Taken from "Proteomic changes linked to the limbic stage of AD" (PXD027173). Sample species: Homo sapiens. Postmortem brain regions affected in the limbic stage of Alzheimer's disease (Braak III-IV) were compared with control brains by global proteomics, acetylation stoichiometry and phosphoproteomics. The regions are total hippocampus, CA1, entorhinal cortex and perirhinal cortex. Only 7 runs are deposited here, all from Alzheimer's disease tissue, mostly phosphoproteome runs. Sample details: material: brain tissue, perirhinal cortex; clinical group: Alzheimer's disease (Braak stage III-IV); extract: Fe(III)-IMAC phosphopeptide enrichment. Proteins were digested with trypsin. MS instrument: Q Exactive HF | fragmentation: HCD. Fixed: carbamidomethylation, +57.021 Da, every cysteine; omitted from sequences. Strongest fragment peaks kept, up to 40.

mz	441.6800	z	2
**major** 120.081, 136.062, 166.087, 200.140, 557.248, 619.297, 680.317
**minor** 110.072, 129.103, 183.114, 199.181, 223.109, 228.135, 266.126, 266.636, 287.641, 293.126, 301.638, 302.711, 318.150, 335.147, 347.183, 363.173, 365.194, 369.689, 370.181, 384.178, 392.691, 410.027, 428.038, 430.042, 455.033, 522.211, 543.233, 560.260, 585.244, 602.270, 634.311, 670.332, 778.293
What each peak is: 166.09 (y1 +F), 223.11 (y2 +G), 228.14 (b2 +NL), 365.19 (b3 +H), 557.25 (y5-H3PO4), 670.33 (y6-H3PO4), 347.18 (b3-H2O), 619.30 (b6-H3PO4), 200.14 (a2), 392.69 (precursor-H3PO4^2), 266.13 (HQ internal), 110.07 (H immonium), 120.08 (F immonium)
Best candidate: NLHQS[+79.9663]GF, very high
Precursor error: +2.5 ppm
Matched intensity: 48%
Residues whose order the peaks leave open: N1-L2, Q4-S5